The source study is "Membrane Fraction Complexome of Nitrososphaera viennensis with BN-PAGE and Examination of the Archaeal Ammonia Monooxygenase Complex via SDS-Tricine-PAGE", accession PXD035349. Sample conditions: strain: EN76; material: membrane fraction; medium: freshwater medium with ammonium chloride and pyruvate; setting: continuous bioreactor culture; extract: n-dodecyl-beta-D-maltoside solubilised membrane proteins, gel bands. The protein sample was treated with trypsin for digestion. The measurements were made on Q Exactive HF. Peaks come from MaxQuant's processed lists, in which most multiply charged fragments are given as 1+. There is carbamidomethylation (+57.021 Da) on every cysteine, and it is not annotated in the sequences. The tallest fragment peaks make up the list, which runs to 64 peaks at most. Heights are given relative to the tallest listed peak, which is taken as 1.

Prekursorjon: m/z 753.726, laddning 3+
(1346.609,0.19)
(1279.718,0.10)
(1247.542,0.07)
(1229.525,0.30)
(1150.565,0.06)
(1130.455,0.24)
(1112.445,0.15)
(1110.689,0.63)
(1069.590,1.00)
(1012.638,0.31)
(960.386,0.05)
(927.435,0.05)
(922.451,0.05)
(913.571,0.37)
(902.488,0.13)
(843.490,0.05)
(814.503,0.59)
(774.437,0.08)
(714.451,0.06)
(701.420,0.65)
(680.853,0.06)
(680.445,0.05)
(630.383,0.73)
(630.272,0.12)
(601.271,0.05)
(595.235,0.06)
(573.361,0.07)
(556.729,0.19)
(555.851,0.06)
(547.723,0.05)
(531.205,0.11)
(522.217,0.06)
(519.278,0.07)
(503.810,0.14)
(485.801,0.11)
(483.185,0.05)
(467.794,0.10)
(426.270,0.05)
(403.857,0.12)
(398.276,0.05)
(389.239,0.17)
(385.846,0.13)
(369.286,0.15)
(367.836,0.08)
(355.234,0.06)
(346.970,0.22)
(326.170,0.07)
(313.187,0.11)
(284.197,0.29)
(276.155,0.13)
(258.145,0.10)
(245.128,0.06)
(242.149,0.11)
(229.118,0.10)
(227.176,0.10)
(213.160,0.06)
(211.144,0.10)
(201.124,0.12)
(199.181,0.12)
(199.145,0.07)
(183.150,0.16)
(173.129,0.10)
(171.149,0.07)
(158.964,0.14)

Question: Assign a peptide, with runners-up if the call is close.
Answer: {"ATDNEVGDGTTSVVVLAGALIEK": "99%"}

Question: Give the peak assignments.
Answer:
ion	m/z
internal VV-CO	171.149
internal VV	199.145
internal LI-CO	199.181
internal EV-CO	201.124
internal VL	213.160
internal LI	227.176
internal EV	229.118
internal LAG	242.149
y2-H2O	258.145
y2	276.155
internal VLA	284.197
internal LAGA	313.187
internal GALI	355.234
y3	389.239
b5	531.205
y5	573.361
b6	630.272
y6	630.383
y7	701.420
y8	814.503
y9	913.571
b10	960.386
y10	1012.638
b12-H2O	1130.455
b13-H2O	1229.525
b13	1247.542
b14	1346.609

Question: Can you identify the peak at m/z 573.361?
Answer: The annotation at m/z 573.361 is y5, which stands for the last 5 residues (ALIEK), charge 1+.